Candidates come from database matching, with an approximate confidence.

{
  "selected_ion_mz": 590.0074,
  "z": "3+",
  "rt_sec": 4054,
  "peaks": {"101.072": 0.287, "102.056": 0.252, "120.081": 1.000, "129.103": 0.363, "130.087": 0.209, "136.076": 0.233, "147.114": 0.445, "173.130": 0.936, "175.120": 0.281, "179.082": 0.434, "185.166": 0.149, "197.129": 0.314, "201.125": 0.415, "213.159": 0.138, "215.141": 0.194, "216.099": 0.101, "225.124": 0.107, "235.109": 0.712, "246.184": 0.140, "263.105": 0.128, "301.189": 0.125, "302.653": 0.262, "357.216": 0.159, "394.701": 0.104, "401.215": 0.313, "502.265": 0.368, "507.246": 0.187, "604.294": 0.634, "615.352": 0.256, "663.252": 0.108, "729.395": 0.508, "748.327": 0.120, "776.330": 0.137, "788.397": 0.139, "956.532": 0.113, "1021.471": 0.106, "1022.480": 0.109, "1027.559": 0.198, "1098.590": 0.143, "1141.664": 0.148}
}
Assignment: TVISGVLAANLNLTPER (confident)
Molecular formula: C77H134N22O25 | Theoretical neutral mass: 1766.9890 Da | Error: +6.4 ppm | Bonds covered: 9 of 16 | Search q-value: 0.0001 | From protein: Ribosome-recycling factor, mitochondrial (RRF1, P38771)
Peaks accounted for: 102.056 = immonium E | 173.130 = a2 | 175.120 = y1 | 201.125 = b2 | 357.216 = VISG internal | 401.215 = y3 | 502.265 = y4 | 615.352 = y5 | 729.395 = y6 | 956.532 = y8 | 1027.559 = y9 | 1098.590 = y10

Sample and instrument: Source organism: Saccharomyces cerevisiae. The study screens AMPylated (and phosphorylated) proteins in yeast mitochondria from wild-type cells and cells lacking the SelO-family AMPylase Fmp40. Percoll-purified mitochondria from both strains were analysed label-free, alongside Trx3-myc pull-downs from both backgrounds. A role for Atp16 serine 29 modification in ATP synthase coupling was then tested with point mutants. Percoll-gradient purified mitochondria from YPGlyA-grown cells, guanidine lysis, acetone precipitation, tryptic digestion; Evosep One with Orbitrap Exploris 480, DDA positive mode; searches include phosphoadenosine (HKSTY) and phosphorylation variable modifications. The sample: material: mitochondria; genotype: fmp40 deletion; method: Orbitrap Exploris 480, DDA positive mode. For digestion, trypsin was used. Peptide fragmentation: HCD.